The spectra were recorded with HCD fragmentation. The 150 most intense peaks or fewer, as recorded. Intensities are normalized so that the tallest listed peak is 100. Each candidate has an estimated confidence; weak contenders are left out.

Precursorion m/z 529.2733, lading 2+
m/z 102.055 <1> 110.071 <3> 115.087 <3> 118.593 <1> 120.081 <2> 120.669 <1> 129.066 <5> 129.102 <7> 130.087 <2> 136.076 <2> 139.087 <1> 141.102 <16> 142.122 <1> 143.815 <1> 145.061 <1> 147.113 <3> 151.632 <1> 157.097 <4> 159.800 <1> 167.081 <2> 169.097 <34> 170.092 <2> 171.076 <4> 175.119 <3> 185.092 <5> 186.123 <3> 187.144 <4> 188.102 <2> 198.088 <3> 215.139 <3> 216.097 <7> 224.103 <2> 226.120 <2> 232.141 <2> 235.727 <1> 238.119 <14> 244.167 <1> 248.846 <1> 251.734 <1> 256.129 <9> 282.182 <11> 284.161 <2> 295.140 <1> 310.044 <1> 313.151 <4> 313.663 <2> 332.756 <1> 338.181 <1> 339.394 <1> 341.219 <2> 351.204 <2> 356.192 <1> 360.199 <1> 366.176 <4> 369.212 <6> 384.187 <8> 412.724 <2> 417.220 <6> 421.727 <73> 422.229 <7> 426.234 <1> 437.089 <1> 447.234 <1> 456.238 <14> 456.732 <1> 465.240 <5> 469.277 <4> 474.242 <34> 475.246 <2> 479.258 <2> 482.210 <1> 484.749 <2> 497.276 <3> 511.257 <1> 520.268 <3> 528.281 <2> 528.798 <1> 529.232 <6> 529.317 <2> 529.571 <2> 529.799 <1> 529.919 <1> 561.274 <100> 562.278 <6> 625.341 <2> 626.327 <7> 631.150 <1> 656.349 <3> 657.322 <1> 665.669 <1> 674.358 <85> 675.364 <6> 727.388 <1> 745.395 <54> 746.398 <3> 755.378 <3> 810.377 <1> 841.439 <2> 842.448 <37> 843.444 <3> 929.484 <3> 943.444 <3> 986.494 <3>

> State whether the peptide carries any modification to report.
Nope.

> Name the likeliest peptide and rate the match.
AGSPALSGGQGR
Match probability: 99%
Lower-ranked matches: none in contention

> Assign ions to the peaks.
175.119 y1 +R, 232.141 y2 +G, 360.199 y3 +Q, 417.220 y4 +G, 474.242 y5 +G, 561.274 y6 +S, 674.358 y7 +L, 745.395 y8 +A, 842.448 y9 +P, 421.727 y9²⁺, 929.484 y10 +S, 465.240 y10²⁺, 986.494 y11 +G, 129.066 b2 +AG, 216.097 b3 +S, 313.151 b4 +P, 384.187 b5 +A, 497.276 b6 +L, 656.349 y7-H2O, 727.388 y8-H2O, 412.724 y9-H2O²⁺, 456.238 y10-H2O²⁺, 456.732 y10-NH3²⁺, 484.749 y11-H2O²⁺, 198.088 b3-H2O, 295.140 b4-H2O, 366.176 b5-H2O, 479.258 b6-H2O, 188.102 a3, 356.192 a5, 469.277 a6, 520.268 prec-H2O²⁺, 141.102 int(PA-CO), 145.061 int(GS), 157.097 int(SP-CO), 167.081 int(SP-H2O), 169.097 int(PA), 185.092 int(SP), 238.119 int(SPA-H2O), 256.129 int(SPA), 282.182 int(PAL), 369.212 int(SPAL), 426.234 int(PALSG), 422.229 y9²⁺ iso1, 475.246 y5 iso1, 562.278 y6 iso1, 675.364 y7 iso1, 746.398 y8 iso1, 843.444 y9 iso1

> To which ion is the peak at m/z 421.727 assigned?
m/z 421.727 = y9²⁺; the last 9 residues (PALSGGQGR), charge 2+.

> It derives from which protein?
Ras-related protein Rab-12 (RAB12, Q6IQ22), residues 19 to 30.

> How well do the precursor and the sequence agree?
The error is +0.8 ppm relative to the theoretical m/z of 529.2729.

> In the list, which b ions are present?
b2, b3, b4, b5 and b6.